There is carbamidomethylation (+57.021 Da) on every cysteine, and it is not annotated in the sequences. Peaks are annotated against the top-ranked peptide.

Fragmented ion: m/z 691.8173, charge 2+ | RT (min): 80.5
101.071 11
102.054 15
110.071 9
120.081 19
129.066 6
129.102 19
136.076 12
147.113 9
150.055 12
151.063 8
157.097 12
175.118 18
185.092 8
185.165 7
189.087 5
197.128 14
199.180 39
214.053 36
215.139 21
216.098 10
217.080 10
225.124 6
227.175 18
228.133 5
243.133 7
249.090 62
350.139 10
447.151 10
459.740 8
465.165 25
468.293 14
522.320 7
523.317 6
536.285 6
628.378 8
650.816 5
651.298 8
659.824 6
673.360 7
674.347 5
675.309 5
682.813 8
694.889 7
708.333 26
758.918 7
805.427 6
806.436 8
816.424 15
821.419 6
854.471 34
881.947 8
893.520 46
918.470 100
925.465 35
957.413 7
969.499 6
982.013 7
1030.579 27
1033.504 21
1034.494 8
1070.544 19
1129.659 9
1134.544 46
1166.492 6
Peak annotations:
y1: 175.118
y4: 536.285
y6: 708.333
y7: 821.419
y8: 918.470
y8(2+): 459.740
y9: 1033.504
y10: 1134.544
b2: 249.090
b3: 350.139
b4: 465.165
b6: 675.309
y8-CH4SO: 854.471
y9-CH4SO: 969.499
y10-CH4SO: 1070.544
b2-CH4SO: 185.092
b4-H2O: 447.151
p-H2O(2+): 682.813
Sequences that fit:
  TM(+15.99)TDPLGDM(+15.99)LTR: 99%
Modified residues: oxidation on M2 and oxidation on M9 | Mass error: -1.2 ppm | Intensity explained: 42% | Cleavages seen: 7 of 11 | Measured neutral mass: 1381.620 Da

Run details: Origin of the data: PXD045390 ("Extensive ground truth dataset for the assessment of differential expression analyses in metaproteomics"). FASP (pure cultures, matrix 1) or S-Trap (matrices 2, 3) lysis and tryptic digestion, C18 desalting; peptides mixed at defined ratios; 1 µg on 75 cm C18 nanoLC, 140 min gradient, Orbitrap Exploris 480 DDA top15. The digest was prepared with trypsin. Recorded with HCD fragmentation (instrument: Orbitrap Exploris 480).